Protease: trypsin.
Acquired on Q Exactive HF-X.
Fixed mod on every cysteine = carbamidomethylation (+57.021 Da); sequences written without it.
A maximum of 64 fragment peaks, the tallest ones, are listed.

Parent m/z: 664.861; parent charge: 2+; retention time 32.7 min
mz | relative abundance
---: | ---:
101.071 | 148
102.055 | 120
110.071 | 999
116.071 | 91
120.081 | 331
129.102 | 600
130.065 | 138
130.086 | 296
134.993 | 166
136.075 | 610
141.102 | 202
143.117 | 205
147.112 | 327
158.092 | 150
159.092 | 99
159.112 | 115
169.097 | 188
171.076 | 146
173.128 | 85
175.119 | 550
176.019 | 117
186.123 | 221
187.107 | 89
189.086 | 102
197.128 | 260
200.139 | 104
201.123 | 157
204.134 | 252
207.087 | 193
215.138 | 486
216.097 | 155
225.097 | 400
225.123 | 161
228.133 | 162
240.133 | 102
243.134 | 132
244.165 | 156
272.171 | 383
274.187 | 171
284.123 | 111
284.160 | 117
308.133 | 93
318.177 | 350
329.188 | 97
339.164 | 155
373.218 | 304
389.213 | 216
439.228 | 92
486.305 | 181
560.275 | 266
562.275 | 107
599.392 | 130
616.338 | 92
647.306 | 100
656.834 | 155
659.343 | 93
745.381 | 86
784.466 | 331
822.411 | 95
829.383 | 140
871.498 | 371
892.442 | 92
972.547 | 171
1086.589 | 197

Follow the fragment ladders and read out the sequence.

The precursor has m/z 664.861 and charge 2+, which gives a neutral mass of 1327.707 Da.

The y series is read from the C-terminus and starts from water plus a proton (19.018):
y1 175.119: +156.101 = R
y2 272.171: +97.052 = P
y3 373.218: +101.047 = T
y4 486.305: +113.087 = L/I
y5 599.392: +113.087 = L/I
y7 784.466: +185.074 = a gap consistent with A + N, or G + Q
y8 871.498: +87.032 = S
y9 972.547: +101.049 = T
y10 1086.589: +114.042 = N
Remaining mass between the last y ion and MH+: 242.13 = a gap consistent with E + L/I, or K + N

So far the sequence reads <242.13>NTS<185.074>LLTPR, with masses in place of the unread parts. Each L may be isoleucine.

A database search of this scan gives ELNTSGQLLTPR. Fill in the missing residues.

242.13: EL, 242.127 by calculation
185.074: GQ, 185.080 by calculation
Peptide mass: 1327.710 Da (calculated).

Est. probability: 99%
Peak assignments: 101.071 (imm. Q), 102.055 (a1), 158.092 (y1-NH3), 175.119 (y1), 215.138 (a2), 225.123 (b2-H2O), 243.134 (b2), 272.171 (y2), 339.164 (b3-H2O), 373.218 (y3), 486.305 (y4), 599.392 (y5), 784.466 (y7), 871.498 (y8), 972.547 (y9), 1086.589 (y10)